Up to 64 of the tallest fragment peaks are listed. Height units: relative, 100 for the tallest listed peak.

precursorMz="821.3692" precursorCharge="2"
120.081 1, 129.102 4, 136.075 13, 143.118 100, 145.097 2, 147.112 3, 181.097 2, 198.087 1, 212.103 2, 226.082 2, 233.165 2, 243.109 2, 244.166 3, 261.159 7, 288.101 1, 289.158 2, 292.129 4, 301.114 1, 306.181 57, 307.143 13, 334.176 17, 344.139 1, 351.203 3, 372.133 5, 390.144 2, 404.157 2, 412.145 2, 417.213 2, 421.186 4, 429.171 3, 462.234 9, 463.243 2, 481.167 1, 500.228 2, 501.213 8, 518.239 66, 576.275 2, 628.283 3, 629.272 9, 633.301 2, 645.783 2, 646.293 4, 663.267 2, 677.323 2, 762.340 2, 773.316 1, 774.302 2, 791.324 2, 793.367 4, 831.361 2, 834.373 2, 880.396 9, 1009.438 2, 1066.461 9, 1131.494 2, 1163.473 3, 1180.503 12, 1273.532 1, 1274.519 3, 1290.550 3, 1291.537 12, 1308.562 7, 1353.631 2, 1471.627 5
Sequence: (+57.02)-IYQNGESFQPNC(+57.02)K
Chance of being right: 0.85
Mods: carbamidomethylation on the N-terminus and carbamidomethylation on C12
Chemical formula: C70H104N20O24S
Theoretical neutral mass: 1640.7253 Da
Explained intensity: 88%
Bond coverage: 12 of 12
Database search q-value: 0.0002
Protein match: CCN family member 1 (CCN1, O00622)
Protein positions: 106-118
Organism: Homo sapiens
Order taken from the database: none
Annotated peaks: {"147.112": "y1", "307.143": "y2", "421.186": "y3", "518.239": "y4", "646.293": "y5", "793.367": "y6", "880.396": "y7", "1009.438": "y8", "1066.461": "y9", "1180.503": "y10", "1308.562": "y11", "1471.627": "y12", "334.176": "b2", "462.234": "b3", "576.275": "b4", "633.301": "b5", "762.340": "b6", "129.102": "y1-H2O", "404.157": "y3-NH3", "500.228": "y4-H2O", "501.213": "y4-NH3", "629.272": "y5-NH3", "1163.473": "y10-NH3", "1290.550": "y11-H2O", "1291.537": "y11-NH3", "645.783": "y11-H2O++", "831.361": "b7-H2O", "143.118": "a1", "306.181": "a2", "212.103": "internal PN", "243.109": "internal QN", "292.129": "internal YQ", "301.114": "internal NGE", "372.133": "internal PNC(+57.02)", "429.171": "internal QNGE", "120.081": "imm(F)", "136.075": "imm(Y)"}

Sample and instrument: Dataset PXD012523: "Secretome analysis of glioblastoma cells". The sample derives from Homo sapiens. Sample details: strain: LN308 glioblastoma cell line; material: conditioned medium (secretome); medium: serum-free DMEM; extract: ethanol-precipitated proteins, tryptic digest. Proteins were subjected to digestion with trypsin. The measurements used Q Exactive as the mass spectrometer and HCD for fragmentation.